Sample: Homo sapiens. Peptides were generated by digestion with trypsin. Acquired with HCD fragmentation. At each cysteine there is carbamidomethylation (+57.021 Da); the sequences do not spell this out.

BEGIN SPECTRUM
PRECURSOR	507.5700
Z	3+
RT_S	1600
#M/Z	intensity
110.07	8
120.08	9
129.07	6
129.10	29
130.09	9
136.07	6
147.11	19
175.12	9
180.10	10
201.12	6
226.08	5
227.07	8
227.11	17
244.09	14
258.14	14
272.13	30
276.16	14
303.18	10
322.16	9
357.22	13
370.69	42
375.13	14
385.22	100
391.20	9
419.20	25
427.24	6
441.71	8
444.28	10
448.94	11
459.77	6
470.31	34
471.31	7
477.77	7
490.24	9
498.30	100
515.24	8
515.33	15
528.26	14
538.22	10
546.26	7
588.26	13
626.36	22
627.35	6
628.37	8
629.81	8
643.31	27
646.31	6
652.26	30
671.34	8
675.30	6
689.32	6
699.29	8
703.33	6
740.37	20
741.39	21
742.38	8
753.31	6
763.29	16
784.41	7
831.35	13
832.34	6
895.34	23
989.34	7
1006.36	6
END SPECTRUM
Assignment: RDLIQDQNM[Oxidation]DEK - 0.99
Mods: oxidation on M9 | Chemical formula: C60H101N19O25S | Cleavages seen: 9 of 11 | Source protein: Pinin (PNN, Q9H307) | Organism: Homo sapiens | Measured neutral mass: 1519.688 Da | Order not fixed by the main ion series: R1-D2, M9-D10
What each peak is:
* 129.10 = y1-H2O
* 130.09 = y1-NH3
* 147.11 = y1
* 244.09 = QD internal
* 258.14 = y2-H2O
* 272.13 = b2
* 276.16 = y2
* 357.22 = a3
* 385.22 = b3
* 470.31 = a4
* 498.30 = b4
* 538.22 = y4
* 626.36 = b5
* 652.26 = y5
* 741.39 = b6
* 763.29 = y6-NH3
* 831.35 = y7-CH4SO
* 895.34 = y7